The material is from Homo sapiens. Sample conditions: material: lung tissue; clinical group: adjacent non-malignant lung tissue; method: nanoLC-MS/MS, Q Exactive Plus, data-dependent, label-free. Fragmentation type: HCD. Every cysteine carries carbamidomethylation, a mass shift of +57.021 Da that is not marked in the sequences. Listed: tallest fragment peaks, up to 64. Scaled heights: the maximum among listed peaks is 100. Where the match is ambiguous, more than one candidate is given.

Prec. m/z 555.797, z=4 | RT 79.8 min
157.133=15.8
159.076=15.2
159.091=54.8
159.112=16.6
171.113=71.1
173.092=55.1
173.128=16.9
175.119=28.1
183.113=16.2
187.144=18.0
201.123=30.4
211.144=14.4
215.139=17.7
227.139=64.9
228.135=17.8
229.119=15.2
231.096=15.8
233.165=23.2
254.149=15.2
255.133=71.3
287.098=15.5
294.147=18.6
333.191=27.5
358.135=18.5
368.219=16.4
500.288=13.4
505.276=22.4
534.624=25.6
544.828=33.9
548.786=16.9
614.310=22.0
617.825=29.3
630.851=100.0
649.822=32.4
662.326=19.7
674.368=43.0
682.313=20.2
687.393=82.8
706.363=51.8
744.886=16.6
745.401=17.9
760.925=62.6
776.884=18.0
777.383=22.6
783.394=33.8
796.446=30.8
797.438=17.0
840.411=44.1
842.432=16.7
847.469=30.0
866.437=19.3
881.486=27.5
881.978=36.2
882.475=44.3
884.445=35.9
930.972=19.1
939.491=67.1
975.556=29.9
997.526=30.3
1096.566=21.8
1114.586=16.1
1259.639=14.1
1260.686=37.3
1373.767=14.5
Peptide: AVTADGNAFIGDIKDKVTAWK
Confidence: 99%
Modified residues: none | Formula: C100H158N26O31 | Share of listed intensity explained: 43% | Backbone bonds with an ion: 12 of 20 | Protein match: Inter-alpha-trypsin inhibitor heavy chain H1 (ITIH1, P19827) | Residues: 101-121 | Observed mass: 2219.159 Da
Assigned peaks:
m/z 159.091: imm(W)
m/z 171.113: b2
m/z 254.149: b3-H2O
m/z 287.098: DGN internal
m/z 333.191: y2
m/z 358.135: ADGN internal
m/z 505.276: y4
m/z 544.828: y9(2+)
m/z 630.851: y11(2+)
m/z 682.313: b8-H2O
m/z 687.393: y12(2+)
m/z 760.925: y13(2+)
m/z 796.446: y14(2+)
m/z 847.469: y7
m/z 881.978: y16(2+)
m/z 882.475: y16(2+) 13C
m/z 930.972: y17-NH3(2+)
m/z 939.491: y17(2+)
m/z 975.556: y8
m/z 1260.686: y11
m/z 1373.767: y12